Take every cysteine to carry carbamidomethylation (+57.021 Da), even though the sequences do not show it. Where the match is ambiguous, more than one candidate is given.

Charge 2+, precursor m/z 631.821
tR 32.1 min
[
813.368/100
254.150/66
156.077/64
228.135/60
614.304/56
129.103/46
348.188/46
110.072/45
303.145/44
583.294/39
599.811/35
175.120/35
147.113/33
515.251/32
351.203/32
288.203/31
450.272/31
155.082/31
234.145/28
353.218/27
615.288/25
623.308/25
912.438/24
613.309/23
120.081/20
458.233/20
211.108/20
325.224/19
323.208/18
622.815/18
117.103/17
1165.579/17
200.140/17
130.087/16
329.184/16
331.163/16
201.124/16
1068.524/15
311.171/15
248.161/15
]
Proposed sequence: PPGVVPACHNSK, near certain, 99%
Elemental formula: C54H87N17O16S; Theoretical neutral mass: 1261.6237 Da; Intensity explained: 58%; Source protein: Fatty acid synthase (FASN, P49327); Organism: Homo sapiens; Observed mass: 1261.627 Da
Fragment ions:
- 147.113: y(1)
- 234.145: y(2)
- 348.188: y(3)
- 813.368: y(7)
- 912.438: y(8)
- 1068.524: y(10)
- 1165.579: y(11)
- 583.294: y(11)^2
- 351.203: b(4)
- 450.272: b(5)
- 458.233: b(9)^2
- 515.251: b(10)^2
- 129.103: y(1)-H2O
- 130.087: y(1)-NH3
- 331.163: y(3)-NH3
- 323.208: a(4)
- 622.815: prec-H2O^2
- 623.308: prec-NH3^2
- 155.082: PG internal
- 254.150: PGV internal
- 353.218: PGVV internal
- 110.072: imm H

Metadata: This sample is of Homo sapiens origin. Recorded for this sample: material: cell line; strain: TOV112D. Fragmentation technique: HCD.